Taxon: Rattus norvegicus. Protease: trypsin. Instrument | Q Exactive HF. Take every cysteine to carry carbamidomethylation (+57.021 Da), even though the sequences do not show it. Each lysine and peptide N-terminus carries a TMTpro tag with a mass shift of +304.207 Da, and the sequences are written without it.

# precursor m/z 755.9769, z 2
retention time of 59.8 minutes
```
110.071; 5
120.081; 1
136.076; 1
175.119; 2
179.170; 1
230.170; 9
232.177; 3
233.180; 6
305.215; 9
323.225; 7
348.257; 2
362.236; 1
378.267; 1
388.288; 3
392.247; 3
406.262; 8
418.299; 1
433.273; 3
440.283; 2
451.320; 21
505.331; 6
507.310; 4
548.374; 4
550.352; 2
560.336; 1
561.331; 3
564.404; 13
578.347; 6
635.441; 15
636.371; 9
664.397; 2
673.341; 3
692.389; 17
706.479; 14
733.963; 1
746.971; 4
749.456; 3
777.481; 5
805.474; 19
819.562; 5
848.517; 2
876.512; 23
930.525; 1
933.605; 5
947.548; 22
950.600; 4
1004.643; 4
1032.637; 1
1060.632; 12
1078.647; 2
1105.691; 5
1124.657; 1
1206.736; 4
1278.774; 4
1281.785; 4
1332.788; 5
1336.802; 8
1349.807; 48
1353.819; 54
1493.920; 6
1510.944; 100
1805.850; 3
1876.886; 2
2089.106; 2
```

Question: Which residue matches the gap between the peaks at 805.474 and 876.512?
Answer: gap=71.038; residue=alanine (A); residue mass=71.037

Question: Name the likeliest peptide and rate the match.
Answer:
#1 TTANLAALK: 0.99

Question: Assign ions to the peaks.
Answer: intact tag (305.215) | a1 (378.267) | b1 (406.262) | y1 (451.320) | b2 (507.310) | a3 (550.352) | b3-H2O (560.336) | y2 (564.404) | b3 (578.347) | y3 (635.441) | a4 (664.397) | b4 (692.389) | y4 (706.479) | precursor-H2O^2 (746.971) | a5 (777.481) | b5 (805.474) | y5 (819.562) | a6 (848.517) | b6 (876.512) | b7-NH3 (930.525) | y6 (933.605) | b7 (947.548) | y7 (1004.643) | a8 (1032.637) | b8 (1060.632) | y8 (1105.691) | precursor (1510.944)

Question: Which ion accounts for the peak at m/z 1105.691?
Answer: m/z 1105.691 represents y8, namely the last 8 residues (TANLAALK), charge 1+.